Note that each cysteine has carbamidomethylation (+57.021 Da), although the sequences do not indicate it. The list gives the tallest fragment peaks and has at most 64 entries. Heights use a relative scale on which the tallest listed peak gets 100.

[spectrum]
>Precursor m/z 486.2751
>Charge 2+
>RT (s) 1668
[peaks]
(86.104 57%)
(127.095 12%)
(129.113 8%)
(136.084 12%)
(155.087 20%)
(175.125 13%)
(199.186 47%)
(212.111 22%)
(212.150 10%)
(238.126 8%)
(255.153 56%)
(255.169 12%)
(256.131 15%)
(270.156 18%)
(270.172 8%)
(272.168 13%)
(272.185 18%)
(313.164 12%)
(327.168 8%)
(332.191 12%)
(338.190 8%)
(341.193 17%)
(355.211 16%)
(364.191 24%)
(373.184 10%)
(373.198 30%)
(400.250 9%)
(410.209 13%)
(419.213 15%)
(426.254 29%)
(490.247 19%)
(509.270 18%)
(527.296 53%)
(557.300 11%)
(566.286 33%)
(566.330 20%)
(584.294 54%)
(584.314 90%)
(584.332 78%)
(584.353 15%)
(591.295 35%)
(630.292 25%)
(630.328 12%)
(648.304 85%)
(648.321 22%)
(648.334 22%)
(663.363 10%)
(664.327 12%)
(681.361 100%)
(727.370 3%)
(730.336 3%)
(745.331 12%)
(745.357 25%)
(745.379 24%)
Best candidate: LLPGTAM(+15.99)PR (probable)
Monoisotopic mass: 970.5270 Da; Precursor mass error: +8.9 ppm; Observed mass: 970.536 Da
Ion assignments:
- y5-CH4SO, 527.30
- y5, 591.30
- y6-H2O, 630.29
- y7, 745.36
- y6, 648.32
- y4, 490.25
- y3-CH4SO, 355.21
- y3, 419.21
- y2, 272.17
- y7²⁺, 373.18
- imm. R, 129.11
- y7-H2O, 727.37

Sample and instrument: Experimental condition: organism: Helicobacter pylori. Proteins were digested with trypsin.